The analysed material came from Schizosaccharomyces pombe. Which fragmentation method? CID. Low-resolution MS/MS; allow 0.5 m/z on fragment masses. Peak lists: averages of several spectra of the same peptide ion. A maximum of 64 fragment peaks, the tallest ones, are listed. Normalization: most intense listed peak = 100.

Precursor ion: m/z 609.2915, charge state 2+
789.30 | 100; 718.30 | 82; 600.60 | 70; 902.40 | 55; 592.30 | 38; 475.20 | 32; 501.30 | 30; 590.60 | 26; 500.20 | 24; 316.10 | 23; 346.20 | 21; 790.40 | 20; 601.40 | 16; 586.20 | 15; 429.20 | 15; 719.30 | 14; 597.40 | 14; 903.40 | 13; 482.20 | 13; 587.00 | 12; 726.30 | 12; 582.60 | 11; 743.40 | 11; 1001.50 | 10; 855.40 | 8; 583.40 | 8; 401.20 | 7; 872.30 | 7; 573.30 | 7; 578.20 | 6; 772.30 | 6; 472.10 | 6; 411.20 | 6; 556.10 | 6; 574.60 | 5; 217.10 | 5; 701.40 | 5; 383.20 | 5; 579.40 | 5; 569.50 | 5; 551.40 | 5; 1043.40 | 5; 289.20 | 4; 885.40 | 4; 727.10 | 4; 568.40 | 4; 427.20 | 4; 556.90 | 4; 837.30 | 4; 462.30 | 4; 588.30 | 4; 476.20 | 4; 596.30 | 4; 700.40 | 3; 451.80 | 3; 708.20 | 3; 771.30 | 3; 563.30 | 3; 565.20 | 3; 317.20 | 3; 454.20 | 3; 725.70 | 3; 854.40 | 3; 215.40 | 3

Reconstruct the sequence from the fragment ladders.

Precursor m/z 609.2915 at 2+ works out to 1216.568 Da neutral mass.

From the C-terminus, the y series, with water plus one proton (19.018) as its origin:
y2 289.20: +270.18 = a gap consistent with N + R
y3 346.20: +57.00 = G
y4 475.20: +129.00 = E
y6 718.30: +243.10 = a gap consistent with D + K/Q, or E + N, or G + W, or R + S
y7 789.30: +71.00 = A
y8 902.40: +113.10 = L/I
y9 1001.50: +99.10 = V
How far from the last y ion to MH+? 216.08 = a gap consistent with C + L/I, or D + T, or E + S

b series, read from the N-terminus, starting from a proton (1.007):
b2 217.10: +216.09 = a gap consistent with C + L/I, or D + T, or E + S
b3 316.10: +99.00 = V
b4 429.20: +113.10 = L/I
b5 500.20: +71.00 = A
b7 743.40: +243.20 = a gap consistent with D + K/Q, or E + N, or G + W, or R + S
b8 872.30: +128.90 = E
b10 1043.40: +171.10 = a gap consistent with G + N
The last b ion falls 156.17 short of MH+ minus water, which corresponds to R

b 1043.40 plus y 289.20 differs from the neutral mass plus two protons by 114.02 = N

Putting the steps together: (216.09 Da)VLA(243.20 Da)EGNR. This is not a full sequence. L is written for L/I.

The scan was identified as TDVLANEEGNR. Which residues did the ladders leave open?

TD weighs 216.075, for the gap of 216.09.
NE weighs 243.086, for the gap of 243.20.
The peptide's calculated mass is 1216.568 Da.

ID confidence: 0.99
Fragment matches:
789.30  y7
718.30  y6
600.60  precursor-H2O 2+
902.40  y8
475.20  y4
501.30  y9 2+
500.20  b5
316.10  b3
346.20  y3
790.40  y7 M+1
586.20  y5-H2O
429.20  b4
719.30  y6 M+1
903.40  y8 M+1
482.20  b5-H2O
726.30  b7-NH3
743.40  b7
1001.50  y9
855.40  b8-NH3
401.20  a4
872.30  b8
772.30  y7-NH3
411.20  b4-H2O
217.10  b2
1043.40  b10
289.20  y2
885.40  y8-NH3
476.20  y4 M+1
596.30  b6-H2O
451.80  y8 2+
771.30  y7-H2O
854.40  b8-H2O